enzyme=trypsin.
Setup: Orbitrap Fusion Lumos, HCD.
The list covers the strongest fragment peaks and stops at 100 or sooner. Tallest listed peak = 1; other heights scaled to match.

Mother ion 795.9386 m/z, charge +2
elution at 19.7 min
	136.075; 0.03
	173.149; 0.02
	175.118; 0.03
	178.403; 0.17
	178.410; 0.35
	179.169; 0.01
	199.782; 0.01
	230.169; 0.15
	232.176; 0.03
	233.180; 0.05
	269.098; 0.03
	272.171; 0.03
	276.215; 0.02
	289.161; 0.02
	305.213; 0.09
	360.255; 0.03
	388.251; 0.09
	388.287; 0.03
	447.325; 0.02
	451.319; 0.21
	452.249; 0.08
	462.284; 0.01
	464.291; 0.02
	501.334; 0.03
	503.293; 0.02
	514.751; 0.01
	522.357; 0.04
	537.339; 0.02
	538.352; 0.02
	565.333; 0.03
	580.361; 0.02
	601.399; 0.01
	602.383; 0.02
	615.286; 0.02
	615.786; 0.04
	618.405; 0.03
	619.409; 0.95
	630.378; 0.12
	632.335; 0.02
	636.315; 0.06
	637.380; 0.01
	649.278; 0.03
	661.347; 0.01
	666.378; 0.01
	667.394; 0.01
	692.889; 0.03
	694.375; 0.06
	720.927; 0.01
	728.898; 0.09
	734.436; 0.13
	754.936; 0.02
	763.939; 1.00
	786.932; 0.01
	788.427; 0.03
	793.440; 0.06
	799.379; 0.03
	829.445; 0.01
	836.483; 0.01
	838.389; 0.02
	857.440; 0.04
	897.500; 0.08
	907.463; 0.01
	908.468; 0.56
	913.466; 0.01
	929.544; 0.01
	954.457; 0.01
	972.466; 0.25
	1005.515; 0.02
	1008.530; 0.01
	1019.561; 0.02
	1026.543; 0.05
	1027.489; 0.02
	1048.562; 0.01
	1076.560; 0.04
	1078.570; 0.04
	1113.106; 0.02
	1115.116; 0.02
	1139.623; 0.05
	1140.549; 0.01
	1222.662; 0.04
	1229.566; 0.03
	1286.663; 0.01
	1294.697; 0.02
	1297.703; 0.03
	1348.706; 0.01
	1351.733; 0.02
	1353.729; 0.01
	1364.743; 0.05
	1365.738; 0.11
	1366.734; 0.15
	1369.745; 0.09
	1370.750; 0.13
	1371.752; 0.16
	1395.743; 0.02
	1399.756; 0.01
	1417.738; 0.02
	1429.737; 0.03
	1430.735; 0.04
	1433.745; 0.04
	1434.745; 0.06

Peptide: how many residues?
The peptide has 8 residues.

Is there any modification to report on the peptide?
Yes, a TMTpro tag on the N-terminus, oxidation on M1 and a TMTpro tag on K8.

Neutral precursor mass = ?
1589.863 Da; that is (m/z − 1.00728) times 2.

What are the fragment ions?
451.319 y1, 522.357 y2, 619.409 y3, 734.436 y4, 897.500 y5, 1026.543 y6, 1139.623 y7, 452.249 b1, 565.333 b2, 694.375 b3, 857.440 b4, 972.466 b5, 1140.549 b7, 601.399 y3-H2O, 602.383 y3-NH3, 1008.530 y6-H2O, 501.334 b2-CH4SO, 630.378 b3-CH4SO, 793.440 b4-CH4SO, 908.468 b5-CH4SO, 954.457 b5-H2O, 1005.515 b6-CH4SO, 1076.560 b7-CH4SO, 537.339 a2, 666.378 a3, 829.445 a4, 763.939 p-CH4SO++, 786.932 p-H2O++, 136.075 Imm-Y, 305.213 intact tag

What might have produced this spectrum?
(tmtpro)-M(ox)LEYDPAK(tmtpro) - very high

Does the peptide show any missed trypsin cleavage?
It has none.

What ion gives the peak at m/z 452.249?
m/z 452.249 = b1; the first residue (M), charge 1+.